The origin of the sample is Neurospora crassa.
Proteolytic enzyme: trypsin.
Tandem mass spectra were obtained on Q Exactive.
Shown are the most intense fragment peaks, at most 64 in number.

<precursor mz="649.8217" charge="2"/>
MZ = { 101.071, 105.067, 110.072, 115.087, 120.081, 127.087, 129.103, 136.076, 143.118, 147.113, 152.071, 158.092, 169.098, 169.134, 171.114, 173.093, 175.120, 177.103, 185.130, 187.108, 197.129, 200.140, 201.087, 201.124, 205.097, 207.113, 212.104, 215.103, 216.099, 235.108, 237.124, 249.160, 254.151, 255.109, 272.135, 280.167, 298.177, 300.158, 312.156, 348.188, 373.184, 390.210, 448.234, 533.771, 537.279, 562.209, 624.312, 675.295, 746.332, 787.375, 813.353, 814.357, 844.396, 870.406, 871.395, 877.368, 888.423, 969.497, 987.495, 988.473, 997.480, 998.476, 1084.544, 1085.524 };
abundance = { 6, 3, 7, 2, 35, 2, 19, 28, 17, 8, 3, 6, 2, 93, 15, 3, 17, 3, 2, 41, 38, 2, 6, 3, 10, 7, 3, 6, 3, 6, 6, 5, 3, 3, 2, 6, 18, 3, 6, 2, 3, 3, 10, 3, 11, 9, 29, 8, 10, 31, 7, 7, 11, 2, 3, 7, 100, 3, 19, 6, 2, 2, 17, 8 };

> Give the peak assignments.
888.42: y7
169.13: int VP-28
187.11: a2
197.13: int VP
120.08: Imm-F
787.38: y6
624.31: y5
136.08: Imm-Y
987.50: y8
298.18: int PVT
1084.54: y9
175.12: y1
537.28: y4
207.11: int SF-28
280.17: int PVT-18
215.10: b2
312.16: b3
158.09: y1-17
235.11: int SF
871.40: y7-17
201.12: int VT
533.77: y9-18(2+)
216.10: int TN
373.18: y3-17
390.21: y3
272.14: y2-17
870.41: y7-18

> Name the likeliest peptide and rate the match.
DVPVTYSFTNR (confidence 0.99)

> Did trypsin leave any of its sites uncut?
No missed cleavages.

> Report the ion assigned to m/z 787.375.
m/z: 787.375 | Ion: y6 | Description: the last 6 residues (YSFTNR), charge 1+